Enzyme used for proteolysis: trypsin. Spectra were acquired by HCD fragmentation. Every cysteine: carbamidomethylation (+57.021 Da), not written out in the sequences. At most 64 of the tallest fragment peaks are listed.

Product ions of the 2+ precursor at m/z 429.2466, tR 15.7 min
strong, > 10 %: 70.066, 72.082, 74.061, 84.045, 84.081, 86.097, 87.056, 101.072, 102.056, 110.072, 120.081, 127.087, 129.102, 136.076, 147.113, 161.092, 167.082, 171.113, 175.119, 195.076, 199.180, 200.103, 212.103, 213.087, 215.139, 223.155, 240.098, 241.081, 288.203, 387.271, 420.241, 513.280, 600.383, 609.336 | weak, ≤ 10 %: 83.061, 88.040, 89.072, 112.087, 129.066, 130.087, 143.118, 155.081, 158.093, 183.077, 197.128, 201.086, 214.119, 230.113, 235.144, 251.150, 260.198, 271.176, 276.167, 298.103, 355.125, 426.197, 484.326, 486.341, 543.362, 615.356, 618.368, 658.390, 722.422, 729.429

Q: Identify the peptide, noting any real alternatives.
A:
- QEGGVVLR (prob. 0.99)

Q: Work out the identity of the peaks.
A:
- 72.082: imm V
- 84.045: imm E-18
- 86.097: imm L/I
- 101.072: a1
- 102.056: imm E
- 112.087: imm R-17
- 158.093: y1-17
- 175.119: y1
- 214.119: internal GGV
- 230.113: a2
- 240.098: b2-18
- 241.081: b2-17
- 271.176: y2-17
- 288.203: y2
- 298.103: b3-17
- 355.125: b4-17
- 387.271: y3
- 420.241: p-18^2
- 486.341: y4
- 543.362: y5
- 600.383: y6
- 729.429: y7

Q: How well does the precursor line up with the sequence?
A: Taking 429.2456 as the calculated m/z, the error equals +2.3 ppm.

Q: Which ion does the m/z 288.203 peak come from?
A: The identity of the m/z 288.203 peak is y2: the last 2 residues (LR), charge 1+.

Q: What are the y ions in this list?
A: y1, y2, y3, y4, y5, y6 and y7.